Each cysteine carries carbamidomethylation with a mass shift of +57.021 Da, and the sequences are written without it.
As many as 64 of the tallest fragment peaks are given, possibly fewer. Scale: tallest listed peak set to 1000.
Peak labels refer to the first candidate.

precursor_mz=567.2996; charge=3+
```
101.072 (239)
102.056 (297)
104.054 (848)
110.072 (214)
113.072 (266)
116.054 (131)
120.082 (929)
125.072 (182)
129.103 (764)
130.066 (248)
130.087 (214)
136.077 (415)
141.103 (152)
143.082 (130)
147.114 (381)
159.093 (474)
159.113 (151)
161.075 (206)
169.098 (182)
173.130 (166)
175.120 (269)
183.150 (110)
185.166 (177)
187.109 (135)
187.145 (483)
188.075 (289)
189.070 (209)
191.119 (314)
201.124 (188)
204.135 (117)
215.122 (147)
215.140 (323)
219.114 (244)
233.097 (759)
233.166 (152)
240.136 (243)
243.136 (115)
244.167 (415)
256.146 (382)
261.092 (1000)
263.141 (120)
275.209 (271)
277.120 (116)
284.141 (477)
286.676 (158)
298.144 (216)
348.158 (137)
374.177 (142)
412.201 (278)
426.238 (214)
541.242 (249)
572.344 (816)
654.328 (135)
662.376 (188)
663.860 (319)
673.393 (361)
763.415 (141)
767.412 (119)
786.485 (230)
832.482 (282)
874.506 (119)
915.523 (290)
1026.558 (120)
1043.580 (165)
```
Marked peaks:
mz,ion
261.092,b2
104.054,Imm-M
572.344,y5
129.103,y1-H2O
233.097,a2
159.093,Imm-W
147.114,y1
673.393,y6
663.860,y11²⁺
102.056,Imm-E
915.523,y8
412.201,internal PWQ
275.209,y2
541.242,internal PWQE
101.072,Imm-Q
298.144,internal PAE
130.087,y1-NH3
426.238,internal PAEK
1043.580,y9
286.676,y5²⁺
374.177,b3
654.328,internal PWQEL
1026.558,y9-NH3
Possible peptides:
#1 MELPWQELTPAEKK (prob. 0.99)
Modifications: none
Molecular formula: C77H122N18O23S
Calculated monoisotopic mass: 1698.8651 Da
Intensity explained: 48%
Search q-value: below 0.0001
From protein: Cytochrome c oxidase subunit Va (COX5, Q5APK5)
Organism: Candida albicans
Measured neutral mass: 1698.877 Da
Stretches of unproven order: M1-E2, P4-W5, E7-L8, P10-E12

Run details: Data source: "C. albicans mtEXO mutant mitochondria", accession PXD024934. Source species: Candida albicans. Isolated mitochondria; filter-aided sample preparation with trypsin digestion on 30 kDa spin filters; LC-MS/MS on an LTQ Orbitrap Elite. Recorded for this sample: material: isolated mitochondria; extract: FASP trypsin digest. Protease: trypsin. Data were collected with HCD fragmentation on LTQ Orbitrap Elite.